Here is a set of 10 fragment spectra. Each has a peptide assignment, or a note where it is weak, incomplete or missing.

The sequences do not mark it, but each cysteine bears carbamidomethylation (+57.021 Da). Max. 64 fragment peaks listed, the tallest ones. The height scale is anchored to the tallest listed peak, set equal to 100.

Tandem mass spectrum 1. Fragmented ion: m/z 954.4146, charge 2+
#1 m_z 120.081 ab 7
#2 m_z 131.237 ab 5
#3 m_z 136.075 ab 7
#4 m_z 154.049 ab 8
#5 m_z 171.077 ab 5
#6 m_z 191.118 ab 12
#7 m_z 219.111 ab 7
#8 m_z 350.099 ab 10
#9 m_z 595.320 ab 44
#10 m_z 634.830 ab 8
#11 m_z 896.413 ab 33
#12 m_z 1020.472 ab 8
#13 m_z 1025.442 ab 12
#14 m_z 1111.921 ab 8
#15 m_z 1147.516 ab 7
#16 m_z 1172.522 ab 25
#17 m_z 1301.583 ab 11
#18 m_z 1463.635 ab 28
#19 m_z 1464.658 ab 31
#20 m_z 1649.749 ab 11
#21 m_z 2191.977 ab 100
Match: no peptide assigned

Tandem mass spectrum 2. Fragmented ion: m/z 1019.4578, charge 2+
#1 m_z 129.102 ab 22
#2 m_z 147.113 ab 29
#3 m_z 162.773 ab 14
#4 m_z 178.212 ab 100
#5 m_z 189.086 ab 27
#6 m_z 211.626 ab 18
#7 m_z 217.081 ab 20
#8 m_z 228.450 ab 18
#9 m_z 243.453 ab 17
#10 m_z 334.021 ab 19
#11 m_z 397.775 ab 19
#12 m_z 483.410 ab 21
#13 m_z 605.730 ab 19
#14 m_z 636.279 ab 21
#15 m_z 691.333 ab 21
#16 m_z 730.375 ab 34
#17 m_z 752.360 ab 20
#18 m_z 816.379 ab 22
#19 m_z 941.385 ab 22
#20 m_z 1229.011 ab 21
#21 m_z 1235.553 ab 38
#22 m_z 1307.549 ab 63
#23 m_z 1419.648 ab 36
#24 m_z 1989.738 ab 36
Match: no peptide assigned

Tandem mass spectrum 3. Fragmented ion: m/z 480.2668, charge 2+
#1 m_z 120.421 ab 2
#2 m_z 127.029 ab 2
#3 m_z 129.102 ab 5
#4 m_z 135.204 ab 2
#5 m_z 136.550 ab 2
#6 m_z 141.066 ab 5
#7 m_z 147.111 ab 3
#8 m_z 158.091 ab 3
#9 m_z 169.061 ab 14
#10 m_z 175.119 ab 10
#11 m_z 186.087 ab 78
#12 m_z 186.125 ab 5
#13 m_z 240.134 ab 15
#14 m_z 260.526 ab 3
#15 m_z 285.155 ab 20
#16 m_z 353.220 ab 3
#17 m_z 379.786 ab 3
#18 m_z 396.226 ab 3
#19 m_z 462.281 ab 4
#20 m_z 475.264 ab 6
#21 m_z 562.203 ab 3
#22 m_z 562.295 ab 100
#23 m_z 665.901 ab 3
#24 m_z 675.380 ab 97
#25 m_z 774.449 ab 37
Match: ANVLSSVNR (probable, 95%)
Assigned peaks: y(1) +R at 175.119, y(4) +SVN at 475.264, y(5) +S at 562.295, y(6) +L at 675.380, y(7) +V at 774.449, b(2) +AN at 186.087, b(3) +V at 285.155, b(2)-NH3 at 169.061, a(2) at 158.091

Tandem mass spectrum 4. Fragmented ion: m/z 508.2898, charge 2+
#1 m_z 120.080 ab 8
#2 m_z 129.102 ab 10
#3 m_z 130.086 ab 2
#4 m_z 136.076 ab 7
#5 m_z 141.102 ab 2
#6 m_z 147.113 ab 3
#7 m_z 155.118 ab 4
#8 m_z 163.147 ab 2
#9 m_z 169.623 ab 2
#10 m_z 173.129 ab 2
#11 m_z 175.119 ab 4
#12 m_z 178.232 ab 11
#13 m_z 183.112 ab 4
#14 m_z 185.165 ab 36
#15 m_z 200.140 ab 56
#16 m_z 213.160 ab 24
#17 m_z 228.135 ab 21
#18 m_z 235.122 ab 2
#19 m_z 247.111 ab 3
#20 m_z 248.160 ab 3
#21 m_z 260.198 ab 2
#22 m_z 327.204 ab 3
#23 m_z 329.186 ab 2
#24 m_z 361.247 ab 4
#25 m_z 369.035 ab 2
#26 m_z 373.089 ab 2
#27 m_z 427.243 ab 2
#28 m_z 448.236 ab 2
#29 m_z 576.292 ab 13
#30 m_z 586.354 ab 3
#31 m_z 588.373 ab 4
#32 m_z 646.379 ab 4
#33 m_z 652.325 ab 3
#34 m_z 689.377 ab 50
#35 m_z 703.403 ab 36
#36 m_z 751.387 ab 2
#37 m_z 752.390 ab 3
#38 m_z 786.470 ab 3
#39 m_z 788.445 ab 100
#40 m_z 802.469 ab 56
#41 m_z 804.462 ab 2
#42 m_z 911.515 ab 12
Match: NIVLQCIR (likely, 70%)
Assigned peaks: y(1) +R at 175.119, y(3) +CI at 448.236, y(4) +Q at 576.292, y(5) +L at 689.377, y(6) +V at 788.445, b(2) +NI at 228.135, b(3) +V at 327.204, a(2) at 200.140, internal-IV-CO at 185.165, internal-IV at 213.160

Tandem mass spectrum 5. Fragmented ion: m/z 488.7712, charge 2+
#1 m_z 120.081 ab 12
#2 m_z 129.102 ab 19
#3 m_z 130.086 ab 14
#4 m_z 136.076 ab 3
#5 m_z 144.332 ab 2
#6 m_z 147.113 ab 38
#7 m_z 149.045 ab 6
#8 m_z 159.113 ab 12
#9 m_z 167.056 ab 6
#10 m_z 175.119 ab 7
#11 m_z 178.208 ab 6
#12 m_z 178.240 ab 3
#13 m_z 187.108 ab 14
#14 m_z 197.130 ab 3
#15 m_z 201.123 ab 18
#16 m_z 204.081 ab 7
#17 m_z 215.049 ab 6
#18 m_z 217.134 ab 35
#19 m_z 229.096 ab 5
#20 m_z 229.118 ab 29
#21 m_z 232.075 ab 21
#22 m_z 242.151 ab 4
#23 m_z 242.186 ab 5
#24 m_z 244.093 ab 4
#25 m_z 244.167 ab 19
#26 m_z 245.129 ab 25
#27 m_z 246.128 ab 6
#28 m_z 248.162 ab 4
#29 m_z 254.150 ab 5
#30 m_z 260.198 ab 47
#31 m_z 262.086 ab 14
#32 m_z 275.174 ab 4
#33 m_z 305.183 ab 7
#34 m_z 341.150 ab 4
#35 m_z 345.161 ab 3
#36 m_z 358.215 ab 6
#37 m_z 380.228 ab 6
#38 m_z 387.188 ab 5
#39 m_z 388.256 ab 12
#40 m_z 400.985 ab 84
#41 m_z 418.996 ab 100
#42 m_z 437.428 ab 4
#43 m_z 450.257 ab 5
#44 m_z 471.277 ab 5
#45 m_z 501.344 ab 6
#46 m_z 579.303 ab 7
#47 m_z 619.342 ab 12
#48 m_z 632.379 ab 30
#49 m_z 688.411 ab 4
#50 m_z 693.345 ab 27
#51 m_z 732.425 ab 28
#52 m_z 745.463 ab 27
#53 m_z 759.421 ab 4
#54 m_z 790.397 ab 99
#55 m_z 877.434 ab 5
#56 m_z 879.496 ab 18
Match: ACLMILQK (probable, 95%)
Assigned peaks: y(1) +K at 147.113, y(2) +Q at 275.174, y(3) +L at 388.256, y(4) +I at 501.344, y(5) +M at 632.379, y(6) +L at 745.463, b(2) +AC at 232.075, b(3) +L at 345.161, y(1)-H2O at 129.102, y(1)-NH3 at 130.086, a(2) at 204.081

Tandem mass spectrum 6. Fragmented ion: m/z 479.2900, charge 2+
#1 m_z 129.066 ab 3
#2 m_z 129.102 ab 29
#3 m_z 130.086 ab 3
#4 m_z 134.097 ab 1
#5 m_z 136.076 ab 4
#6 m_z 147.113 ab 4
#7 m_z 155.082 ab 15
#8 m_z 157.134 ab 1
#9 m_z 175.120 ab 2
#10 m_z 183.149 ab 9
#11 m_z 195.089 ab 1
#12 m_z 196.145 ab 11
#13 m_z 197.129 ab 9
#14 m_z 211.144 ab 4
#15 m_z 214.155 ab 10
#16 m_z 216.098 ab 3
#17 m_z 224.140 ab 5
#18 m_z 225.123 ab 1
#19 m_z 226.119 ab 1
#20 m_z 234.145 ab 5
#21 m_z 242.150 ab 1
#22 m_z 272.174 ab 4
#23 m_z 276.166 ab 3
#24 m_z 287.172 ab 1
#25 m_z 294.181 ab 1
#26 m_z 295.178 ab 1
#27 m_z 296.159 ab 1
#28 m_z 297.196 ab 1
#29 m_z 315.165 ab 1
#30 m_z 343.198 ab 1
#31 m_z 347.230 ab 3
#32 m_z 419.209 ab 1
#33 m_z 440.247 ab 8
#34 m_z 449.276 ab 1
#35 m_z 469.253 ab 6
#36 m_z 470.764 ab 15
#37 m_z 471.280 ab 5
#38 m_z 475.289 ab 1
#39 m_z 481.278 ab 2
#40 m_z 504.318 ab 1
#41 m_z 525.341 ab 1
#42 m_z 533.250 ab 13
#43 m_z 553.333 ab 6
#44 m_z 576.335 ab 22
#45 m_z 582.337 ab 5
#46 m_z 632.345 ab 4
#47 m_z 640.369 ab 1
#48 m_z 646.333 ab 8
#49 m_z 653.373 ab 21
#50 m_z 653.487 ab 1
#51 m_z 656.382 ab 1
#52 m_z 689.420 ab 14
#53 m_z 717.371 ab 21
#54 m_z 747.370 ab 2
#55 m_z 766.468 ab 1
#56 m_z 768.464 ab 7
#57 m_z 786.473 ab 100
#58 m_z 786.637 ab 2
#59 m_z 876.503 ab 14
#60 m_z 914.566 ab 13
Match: unassigned

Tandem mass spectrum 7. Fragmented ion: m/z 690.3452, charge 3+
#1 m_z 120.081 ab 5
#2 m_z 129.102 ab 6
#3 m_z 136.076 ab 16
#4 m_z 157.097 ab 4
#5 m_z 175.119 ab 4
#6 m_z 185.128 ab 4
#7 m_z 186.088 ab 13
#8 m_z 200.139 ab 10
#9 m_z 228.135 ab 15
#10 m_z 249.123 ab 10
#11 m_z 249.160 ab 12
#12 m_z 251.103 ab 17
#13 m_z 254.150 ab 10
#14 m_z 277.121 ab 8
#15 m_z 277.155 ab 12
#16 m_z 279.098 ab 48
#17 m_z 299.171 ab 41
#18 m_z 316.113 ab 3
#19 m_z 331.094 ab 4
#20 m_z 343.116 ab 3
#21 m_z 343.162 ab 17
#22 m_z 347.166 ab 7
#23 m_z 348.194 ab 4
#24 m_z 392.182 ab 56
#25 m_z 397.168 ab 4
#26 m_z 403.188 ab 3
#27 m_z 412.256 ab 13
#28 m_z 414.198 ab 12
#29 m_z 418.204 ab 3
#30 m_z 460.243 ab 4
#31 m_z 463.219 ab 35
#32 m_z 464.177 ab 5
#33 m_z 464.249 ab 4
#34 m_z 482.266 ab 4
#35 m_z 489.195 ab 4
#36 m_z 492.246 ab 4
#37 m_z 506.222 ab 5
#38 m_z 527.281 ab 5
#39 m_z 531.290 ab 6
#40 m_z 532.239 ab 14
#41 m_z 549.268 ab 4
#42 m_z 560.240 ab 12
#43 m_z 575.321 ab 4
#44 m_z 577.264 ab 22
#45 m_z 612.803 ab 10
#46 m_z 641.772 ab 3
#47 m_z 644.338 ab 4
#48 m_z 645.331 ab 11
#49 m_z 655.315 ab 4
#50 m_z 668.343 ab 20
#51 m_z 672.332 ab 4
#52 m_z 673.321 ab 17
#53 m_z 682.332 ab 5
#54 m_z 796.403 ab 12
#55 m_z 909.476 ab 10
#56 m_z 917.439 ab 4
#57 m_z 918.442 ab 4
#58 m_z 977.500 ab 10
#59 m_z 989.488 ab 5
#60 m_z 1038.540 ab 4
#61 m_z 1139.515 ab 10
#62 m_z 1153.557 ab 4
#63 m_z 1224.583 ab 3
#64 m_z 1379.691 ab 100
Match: none found

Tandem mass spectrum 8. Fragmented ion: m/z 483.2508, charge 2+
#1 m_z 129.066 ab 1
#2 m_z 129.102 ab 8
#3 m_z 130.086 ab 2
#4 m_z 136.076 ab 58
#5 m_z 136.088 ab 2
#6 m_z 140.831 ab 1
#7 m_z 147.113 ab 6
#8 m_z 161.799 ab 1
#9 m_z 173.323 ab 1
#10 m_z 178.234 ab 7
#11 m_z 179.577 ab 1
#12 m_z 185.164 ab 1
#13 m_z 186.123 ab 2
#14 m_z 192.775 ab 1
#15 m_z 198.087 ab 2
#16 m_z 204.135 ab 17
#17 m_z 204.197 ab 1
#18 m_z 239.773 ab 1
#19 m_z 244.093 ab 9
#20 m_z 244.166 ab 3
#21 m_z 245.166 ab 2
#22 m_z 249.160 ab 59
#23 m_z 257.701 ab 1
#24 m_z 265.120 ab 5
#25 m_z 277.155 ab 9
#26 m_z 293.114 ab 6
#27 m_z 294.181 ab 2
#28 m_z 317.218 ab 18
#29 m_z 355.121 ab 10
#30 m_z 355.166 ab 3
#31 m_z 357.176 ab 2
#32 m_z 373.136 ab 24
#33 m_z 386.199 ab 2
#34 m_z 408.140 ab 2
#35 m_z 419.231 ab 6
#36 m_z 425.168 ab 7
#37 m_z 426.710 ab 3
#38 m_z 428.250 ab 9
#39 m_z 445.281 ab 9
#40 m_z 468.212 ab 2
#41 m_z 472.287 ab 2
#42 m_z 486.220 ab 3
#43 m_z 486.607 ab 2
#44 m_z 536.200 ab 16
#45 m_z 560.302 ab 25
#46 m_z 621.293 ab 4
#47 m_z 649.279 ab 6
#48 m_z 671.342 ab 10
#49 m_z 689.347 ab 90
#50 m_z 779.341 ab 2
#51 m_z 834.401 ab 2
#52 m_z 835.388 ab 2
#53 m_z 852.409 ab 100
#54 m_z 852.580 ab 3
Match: IYEDINAK (probable, 90%)
Assigned peaks: y(1) +K at 147.113, y(4) +INA at 445.281, y(5) +D at 560.302, y(6) +E at 689.347, y(7) +Y at 852.409, y(7)(2+) at 426.710, b(2) +IY at 277.155, y(1)-H2O at 129.102, y(1)-NH3 at 130.086, y(4)-NH3 at 428.250, y(6)-H2O at 671.342, y(7)-H2O at 834.401, y(7)-NH3 at 835.388, a(2) at 249.160, internal-YE-CO at 265.120, internal-YE at 293.114, internal-YED at 408.140, imm. Y at 136.076

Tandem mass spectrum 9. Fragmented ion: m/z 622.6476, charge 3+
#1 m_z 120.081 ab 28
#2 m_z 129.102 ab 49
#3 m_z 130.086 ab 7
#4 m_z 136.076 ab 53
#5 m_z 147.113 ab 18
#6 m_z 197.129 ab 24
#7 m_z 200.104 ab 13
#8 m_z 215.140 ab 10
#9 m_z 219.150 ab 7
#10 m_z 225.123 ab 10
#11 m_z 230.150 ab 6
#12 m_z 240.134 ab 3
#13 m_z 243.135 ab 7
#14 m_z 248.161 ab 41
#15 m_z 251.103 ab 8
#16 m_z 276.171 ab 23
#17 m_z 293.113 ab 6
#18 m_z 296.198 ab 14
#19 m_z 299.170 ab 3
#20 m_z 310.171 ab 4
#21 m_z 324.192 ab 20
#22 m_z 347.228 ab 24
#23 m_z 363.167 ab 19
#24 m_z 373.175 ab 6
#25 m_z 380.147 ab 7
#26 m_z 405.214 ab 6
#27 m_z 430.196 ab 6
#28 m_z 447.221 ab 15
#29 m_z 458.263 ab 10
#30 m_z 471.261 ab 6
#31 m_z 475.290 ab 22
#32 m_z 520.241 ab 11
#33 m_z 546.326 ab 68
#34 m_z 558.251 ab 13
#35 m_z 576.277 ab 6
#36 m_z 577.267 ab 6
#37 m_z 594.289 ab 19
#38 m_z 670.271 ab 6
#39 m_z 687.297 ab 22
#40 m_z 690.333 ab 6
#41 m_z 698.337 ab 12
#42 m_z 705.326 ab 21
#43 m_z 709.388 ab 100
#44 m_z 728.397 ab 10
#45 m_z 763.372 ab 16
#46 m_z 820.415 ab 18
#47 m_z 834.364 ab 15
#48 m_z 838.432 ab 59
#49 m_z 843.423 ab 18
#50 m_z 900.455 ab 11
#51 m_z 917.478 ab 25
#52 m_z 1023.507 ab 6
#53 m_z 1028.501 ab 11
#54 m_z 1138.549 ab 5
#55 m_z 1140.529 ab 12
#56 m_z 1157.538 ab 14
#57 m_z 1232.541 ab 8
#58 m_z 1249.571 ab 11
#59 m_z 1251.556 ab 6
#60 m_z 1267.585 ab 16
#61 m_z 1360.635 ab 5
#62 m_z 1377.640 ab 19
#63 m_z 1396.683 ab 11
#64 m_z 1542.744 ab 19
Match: unknown

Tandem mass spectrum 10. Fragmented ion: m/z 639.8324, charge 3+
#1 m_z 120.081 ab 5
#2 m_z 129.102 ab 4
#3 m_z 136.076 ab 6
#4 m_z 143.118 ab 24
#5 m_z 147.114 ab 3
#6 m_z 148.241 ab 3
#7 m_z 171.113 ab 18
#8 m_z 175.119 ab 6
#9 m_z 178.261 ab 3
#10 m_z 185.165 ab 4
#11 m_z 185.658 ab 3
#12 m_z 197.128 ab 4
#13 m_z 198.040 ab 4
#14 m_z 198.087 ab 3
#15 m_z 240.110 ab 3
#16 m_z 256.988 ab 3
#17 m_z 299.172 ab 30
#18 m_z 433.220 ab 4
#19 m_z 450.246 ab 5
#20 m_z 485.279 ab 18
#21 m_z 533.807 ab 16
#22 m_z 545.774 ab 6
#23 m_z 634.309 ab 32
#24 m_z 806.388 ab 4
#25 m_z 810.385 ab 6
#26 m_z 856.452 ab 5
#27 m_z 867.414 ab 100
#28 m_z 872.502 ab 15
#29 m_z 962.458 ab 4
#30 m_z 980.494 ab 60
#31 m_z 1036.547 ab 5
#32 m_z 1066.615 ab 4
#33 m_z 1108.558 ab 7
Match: no confident match

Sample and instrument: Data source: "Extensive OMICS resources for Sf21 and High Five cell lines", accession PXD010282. Organisms in this study: Spodoptera frugiperda and Trichoplusia ni. Enzyme: trypsin. Note that fragments of known charge are reported as if singly charged.